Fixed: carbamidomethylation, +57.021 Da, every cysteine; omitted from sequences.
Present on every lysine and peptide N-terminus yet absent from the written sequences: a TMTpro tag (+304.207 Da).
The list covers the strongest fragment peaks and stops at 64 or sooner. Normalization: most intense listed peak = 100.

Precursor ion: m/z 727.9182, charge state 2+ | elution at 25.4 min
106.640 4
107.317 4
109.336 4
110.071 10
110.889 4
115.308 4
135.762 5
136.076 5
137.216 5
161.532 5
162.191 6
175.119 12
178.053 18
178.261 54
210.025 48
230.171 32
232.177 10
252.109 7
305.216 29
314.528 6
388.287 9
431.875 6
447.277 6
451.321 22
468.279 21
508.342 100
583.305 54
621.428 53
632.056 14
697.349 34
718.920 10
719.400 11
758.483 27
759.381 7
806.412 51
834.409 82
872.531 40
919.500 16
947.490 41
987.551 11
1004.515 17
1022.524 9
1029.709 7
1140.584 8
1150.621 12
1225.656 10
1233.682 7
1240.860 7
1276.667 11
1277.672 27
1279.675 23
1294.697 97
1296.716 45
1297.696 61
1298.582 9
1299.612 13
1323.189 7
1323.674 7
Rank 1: YDNHLGK, near certain
Monoisotopic mass: 1453.8175 Da
Backbone bonds with an ion: 6 of 6
Neutral mass: 1453.822 Da
Order not shown by the fragments: none
Fragment matches: {"110.07": "immonium H", "136.08": "immonium Y", "252.11": "int. NH", "305.22": "tag ion", "451.32": "y1", "468.28": "b1", "508.34": "y2", "583.31": "b2", "621.43": "y3", "697.35": "b3", "719.40": "precursor-NH3 2+", "758.48": "y4", "806.41": "a4", "834.41": "b4", "872.53": "y5", "919.50": "a5", "947.49": "b5", "987.55": "y6", "1004.52": "b6"}

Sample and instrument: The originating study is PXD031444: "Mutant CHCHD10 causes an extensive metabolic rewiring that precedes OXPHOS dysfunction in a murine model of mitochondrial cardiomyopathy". The sample analysed here came from Mus musculus. Experimental condition: material: heart. Proteins were proteolysed with trypsin. Acquired on Orbitrap Fusion Lumos with HCD.